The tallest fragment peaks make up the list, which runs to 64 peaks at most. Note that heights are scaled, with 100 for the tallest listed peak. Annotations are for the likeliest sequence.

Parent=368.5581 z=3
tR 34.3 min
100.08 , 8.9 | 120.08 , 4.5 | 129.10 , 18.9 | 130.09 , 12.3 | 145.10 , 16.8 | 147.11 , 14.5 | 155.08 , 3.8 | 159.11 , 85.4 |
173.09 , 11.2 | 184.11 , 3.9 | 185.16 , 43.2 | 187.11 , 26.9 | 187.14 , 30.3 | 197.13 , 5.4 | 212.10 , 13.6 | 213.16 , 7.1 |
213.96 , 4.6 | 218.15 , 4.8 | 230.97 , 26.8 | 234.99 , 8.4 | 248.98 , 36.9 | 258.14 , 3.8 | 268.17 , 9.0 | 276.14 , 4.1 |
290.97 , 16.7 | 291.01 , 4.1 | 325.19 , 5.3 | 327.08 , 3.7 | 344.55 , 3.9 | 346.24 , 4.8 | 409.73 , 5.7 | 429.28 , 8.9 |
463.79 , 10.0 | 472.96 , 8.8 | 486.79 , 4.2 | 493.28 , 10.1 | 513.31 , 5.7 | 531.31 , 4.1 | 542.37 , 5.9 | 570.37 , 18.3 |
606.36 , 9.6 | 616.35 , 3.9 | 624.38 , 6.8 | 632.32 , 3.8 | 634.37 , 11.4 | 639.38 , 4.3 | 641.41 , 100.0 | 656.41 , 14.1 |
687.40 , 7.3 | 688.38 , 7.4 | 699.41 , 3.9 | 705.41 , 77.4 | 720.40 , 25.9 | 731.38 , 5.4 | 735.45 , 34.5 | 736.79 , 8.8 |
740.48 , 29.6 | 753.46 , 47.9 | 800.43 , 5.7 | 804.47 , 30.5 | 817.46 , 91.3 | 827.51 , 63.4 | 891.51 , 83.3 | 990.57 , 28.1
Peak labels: y6-CH4SO (641.41); y8 (891.51); y6 (705.41); y8-CH4SO (827.51); a2 (185.16); y7 (804.47); y7-CH4SO (740.48); y9 (990.57); y1-H2O (129.10); y5-CH4SO (570.37); y1 (147.11); y1-NH3 (130.09); y5 (634.37); y6-NH3 (688.38); b2 (213.16); y9-H2O 2+ (486.79); int. SVA (258.14)
Assignment: IVSVAARM[+15.9949]LK 99%
Calculated monoisotopic mass: 1102.6533 Da
Mass error: -0.7 ppm
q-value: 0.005
Protein's organism: Homo sapiens
Residues whose order the peaks leave open: A6-L9

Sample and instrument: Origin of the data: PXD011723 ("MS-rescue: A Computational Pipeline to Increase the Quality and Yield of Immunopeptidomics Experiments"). Taxon: Homo sapiens. Was there a digestion step? No, the peptides were measured without protease treatment. Note that the instrument was Orbitrap Fusion Lumos.